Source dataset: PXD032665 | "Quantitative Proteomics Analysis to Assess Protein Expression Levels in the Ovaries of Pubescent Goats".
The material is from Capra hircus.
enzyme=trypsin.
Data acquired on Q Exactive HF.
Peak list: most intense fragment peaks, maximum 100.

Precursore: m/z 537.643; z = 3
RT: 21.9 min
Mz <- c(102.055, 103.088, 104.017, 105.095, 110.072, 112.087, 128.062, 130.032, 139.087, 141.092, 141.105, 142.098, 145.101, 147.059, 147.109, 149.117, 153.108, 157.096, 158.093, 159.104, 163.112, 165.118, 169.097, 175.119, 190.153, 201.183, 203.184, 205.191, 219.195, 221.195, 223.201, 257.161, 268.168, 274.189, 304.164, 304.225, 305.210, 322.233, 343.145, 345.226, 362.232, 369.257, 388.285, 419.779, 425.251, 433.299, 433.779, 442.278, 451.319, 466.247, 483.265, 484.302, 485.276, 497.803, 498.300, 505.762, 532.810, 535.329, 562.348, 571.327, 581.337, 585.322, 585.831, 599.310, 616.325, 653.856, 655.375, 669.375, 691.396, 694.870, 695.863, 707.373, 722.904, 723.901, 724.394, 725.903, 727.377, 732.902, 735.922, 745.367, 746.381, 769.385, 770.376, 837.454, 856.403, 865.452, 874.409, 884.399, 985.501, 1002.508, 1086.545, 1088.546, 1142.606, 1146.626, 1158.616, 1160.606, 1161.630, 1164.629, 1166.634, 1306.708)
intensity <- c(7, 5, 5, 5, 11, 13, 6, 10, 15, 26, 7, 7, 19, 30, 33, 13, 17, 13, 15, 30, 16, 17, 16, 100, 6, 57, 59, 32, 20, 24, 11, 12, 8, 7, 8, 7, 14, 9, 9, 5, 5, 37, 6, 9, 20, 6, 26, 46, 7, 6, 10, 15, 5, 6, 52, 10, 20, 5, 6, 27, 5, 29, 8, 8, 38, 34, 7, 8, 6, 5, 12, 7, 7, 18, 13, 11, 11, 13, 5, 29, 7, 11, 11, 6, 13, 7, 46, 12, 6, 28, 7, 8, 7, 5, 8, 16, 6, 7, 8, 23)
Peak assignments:
  102.055 imm. E
  112.087 imm. R-NH3
  158.093 y1-NH3
  175.119 y1
  257.161 y2-NH3
  268.168 int(PAV)
  274.189 y2
  305.210 intact tag
  343.145 int(C(+71.04)PA)
  345.226 y3
  369.257 b1^2
  425.251 y4-NH3
  433.779 b2^2
  442.278 y4
  498.300 b3^2
  585.322 b4^2
  616.325 y5
  669.375 b6^2
  745.367 y6
  856.403 y7-H2O
  874.409 y7
Interpretation: (+304.21)-K(+304.21)EEC(+71.04)PAVR
Match confidence: fairly high
Elemental formula: C55[13C]14H119N19[15N]2O20S
Share of listed intensity explained: 34%
Bond coverage: 7 of 7